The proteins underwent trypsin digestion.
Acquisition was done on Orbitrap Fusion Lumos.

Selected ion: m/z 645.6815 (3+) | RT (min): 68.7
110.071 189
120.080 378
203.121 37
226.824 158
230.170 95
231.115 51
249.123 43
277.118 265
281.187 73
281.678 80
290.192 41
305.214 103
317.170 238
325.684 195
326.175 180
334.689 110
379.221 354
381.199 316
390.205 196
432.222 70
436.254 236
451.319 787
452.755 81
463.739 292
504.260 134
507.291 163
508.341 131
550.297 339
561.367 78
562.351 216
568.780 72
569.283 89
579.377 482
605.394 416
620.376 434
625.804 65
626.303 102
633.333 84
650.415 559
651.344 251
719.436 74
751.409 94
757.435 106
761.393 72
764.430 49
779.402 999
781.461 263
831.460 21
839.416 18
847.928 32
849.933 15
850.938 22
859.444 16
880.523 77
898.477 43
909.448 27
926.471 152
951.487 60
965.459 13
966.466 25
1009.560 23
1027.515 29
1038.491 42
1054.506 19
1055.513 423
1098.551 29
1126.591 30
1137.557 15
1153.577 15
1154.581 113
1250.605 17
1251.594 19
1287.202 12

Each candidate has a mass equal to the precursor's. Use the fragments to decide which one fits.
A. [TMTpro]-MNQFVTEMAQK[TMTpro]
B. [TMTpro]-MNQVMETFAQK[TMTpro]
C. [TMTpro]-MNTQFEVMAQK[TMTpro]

The peptide is [TMTpro]-MNTQFEVMAQK[TMTpro] (C). For the b and y ions, the match counts are 8 for A, 6 for B and 14 for C.

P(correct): 99%
Fragment matches: 120.080: F immonium, 203.121: VM-CO internal, 231.115: VM internal, 249.123: FE-CO internal, 277.118: FE internal, 281.678: y2-NH3^2, 290.192: y2^2, 305.214: cleaved tag, 436.254: b1, 451.319: y1, 550.297: b2, 561.367: y2-H2O, 562.351: y2-NH3, 579.377: y2, 633.333: b3-H2O, 650.415: y3, 651.344: b3, 751.409: a4, 761.393: b4-H2O, 764.430: y4-NH3, 779.402: b4, 781.461: y4, 880.523: y5, 898.477: a5, 909.448: b5-NH3, 926.471: b5, 1009.560: y6, 1027.515: a6, 1038.491: b6-NH3, 1055.513: b6, 1126.591: a7, 1137.557: b7-NH3, 1154.581: b7